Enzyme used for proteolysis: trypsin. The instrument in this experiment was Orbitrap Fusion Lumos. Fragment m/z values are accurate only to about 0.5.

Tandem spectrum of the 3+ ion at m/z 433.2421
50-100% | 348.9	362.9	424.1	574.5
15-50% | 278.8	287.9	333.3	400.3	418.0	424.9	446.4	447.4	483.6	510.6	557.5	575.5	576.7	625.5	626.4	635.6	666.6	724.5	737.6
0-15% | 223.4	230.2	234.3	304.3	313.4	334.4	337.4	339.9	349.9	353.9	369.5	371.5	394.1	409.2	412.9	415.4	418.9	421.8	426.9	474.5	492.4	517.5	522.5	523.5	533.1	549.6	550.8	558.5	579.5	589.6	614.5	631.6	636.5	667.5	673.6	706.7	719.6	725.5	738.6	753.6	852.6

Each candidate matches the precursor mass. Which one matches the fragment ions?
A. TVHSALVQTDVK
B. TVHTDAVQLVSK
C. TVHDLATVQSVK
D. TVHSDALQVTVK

The answer is B. Matching the b and y ions to the spectrum gives 4 for A, 18 for B, 7 for C and 11 for D.

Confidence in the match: 99%
Peak annotations: 234.3 is y2 | 333.3 is y3 | 446.4 is y4 | 574.5 is y5 | 287.9 is y5^2 | 673.6 is y6 | 337.4 is y6^2 | 549.6 is y10^2 | 625.5 is b6 | 313.4 is b6^2 | 724.5 is b7 | 362.9 is b7^2 | 852.6 is b8 | 426.9 is b8^2 | 483.6 is b9^2 | 533.1 is b10^2 | 353.9 is b7-H2O^2 | 418.0 is b8-H2O^2 | 474.5 is b9-H2O^2 | 447.4 is y4+i | 575.5 is y5+i | 626.4 is b6+i | 725.5 is b7+i